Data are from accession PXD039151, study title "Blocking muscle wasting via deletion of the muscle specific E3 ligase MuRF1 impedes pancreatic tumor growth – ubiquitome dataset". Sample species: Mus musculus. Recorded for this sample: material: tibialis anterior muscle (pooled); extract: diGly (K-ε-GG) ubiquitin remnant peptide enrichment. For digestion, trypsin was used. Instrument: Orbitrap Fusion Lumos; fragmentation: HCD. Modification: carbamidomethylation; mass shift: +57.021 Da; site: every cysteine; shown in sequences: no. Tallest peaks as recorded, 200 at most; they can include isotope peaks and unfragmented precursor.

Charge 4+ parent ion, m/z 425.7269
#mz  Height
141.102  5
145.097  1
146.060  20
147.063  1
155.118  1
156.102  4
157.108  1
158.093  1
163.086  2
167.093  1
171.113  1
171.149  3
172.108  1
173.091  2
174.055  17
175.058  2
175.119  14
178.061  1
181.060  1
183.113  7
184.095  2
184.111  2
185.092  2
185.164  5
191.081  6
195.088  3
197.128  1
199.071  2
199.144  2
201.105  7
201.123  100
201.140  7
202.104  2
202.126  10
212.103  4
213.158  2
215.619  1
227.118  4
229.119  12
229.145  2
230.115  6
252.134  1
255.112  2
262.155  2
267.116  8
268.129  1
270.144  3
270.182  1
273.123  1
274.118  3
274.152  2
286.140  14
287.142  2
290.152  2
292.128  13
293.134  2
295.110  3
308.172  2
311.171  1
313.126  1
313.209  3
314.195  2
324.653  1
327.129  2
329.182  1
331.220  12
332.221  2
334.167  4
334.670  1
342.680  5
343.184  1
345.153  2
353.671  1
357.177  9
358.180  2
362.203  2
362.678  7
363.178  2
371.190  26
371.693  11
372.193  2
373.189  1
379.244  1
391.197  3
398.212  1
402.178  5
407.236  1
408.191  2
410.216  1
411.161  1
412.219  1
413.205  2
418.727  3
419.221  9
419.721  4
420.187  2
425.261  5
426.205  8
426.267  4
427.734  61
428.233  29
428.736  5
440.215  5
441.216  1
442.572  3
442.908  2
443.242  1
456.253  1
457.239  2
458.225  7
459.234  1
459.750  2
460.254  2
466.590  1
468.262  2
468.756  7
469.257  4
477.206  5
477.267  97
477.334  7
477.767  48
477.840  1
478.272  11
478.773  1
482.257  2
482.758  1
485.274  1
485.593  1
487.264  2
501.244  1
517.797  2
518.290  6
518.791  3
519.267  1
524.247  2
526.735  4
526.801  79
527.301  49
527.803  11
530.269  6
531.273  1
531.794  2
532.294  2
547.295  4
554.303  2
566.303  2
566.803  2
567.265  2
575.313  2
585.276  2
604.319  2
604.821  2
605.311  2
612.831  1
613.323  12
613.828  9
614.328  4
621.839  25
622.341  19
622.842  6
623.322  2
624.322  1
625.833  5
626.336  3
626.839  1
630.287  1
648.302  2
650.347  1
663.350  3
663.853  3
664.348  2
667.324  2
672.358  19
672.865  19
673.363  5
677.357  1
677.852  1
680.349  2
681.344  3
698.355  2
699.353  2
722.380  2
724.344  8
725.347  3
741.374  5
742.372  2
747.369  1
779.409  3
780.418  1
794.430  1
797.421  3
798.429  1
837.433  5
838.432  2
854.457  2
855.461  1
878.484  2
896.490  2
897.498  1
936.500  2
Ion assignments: 175.12 y1 +R, 331.22 y2 +R, 547.30 y4 +SE, 274.15 y4++, 342.68 y5++ +H, 741.37 y6 +G, 371.19 y6++, 854.46 y7 +L, 427.73 y7++, 477.27 y8++ +V, 526.80 y9++ +V, 621.84 y10++ +W(kyn), 672.36 y11++ +T, 229.12 b2 +DL, 286.14 b3 +G, 357.18 b4 +A, 458.23 b5 +T, 648.30 b6 +W(kyn), 747.37 b7 +V, 157.11 y1-H2O, 158.09 y1-NH3, 313.21 y2-H2O, 314.20 y2-NH3, 530.27 y4-NH3, 667.32 y5-NH3, 334.17 y5-NH3++, 724.34 y6-NH3, 362.68 y6-NH3++, 837.43 y7-NH3, 418.73 y7-H2O++, 419.22 y7-NH3++, 936.50 y8-NH3, 468.26 y8-H2O++, 468.76 y8-NH3++, 517.80 y9-H2O++, 518.29 y9-NH3++, 612.83 y10-H2O++, 613.32 y10-NH3++, 268.13 b3-H2O, 440.22 b5-H2O, 630.29 b6-H2O, 201.12 a2, 329.18 a4, 145.10 internal AT-CO, 167.09 internal GH-CO, 171.11 internal LG, 171.15 internal VV-CO, 173.09 internal AT, 185.16 internal VL-CO, 195.09 internal GH, 199.14 internal VV, 212.10 internal GAT-H2O, 213.16 internal VL, 230.12 internal GAT, 262.16 internal W(kyn)V-CO, 270.18 internal VLG, 274.12 internal TW(kyn)-H2O, 290.15 internal W(kyn)V, 292.13 internal TW(kyn), 308.17 internal LGH, 373.19 internal TW(kyn)V-H2O, 391.20 internal TW(kyn)V, 411.16 internal GHSE, 420.19 internal GATW(kyn), 202.13 a2 isotope, 287.14 b3 isotope, 293.13 internal TW(kyn) isotope, 332.22 y2 isotope, 334.67 y5-NH3++ isotope, 343.18 y5++ isotope, 358.18 b4 isotope, 363.18 y6-NH3++ isotope, 371.69 y6++ isotope, 372.19 y6++ 2nd isotope, 419.72 y7-NH3++ isotope, 428.23 y7++ isotope, 428.74 y7++ 2nd isotope, 441.22 b5-H2O isotope, 469.26 y8-NH3++ isotope, 477.77 y8++ isotope, 478.27 y8++ 2nd isotope, 478.77 y8++ 3rd isotope, 518.79 y9-NH3++ isotope, 527.30 y9++ isotope, 527.80 y9++ 2nd isotope, 531.27 y4-NH3 isotope, 613.83 y10-NH3++ isotope, 614.33 y10-NH3++ 2nd isotope, 622.34 y10++ isotope, 622.84 y10++ 2nd isotope, 672.87 y11++ isotope, 673.36 y11++ 2nd isotope, 725.35 y6-NH3 isotope, 742.37 y6 isotope, 838.43 y7-NH3 isotope, 855.46 y7 isotope
Top hit: DLGATW(kyn)VVLGHSERR
Confidence: 90%
Mods: oxidation to kynurenine on W6 | Precursor error: -1.0 ppm | Bond coverage: 12 of 14 | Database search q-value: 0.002 | Source protein: Triosephosphate isomerase (Tpi1, P17751) | Taxon: Mus musculus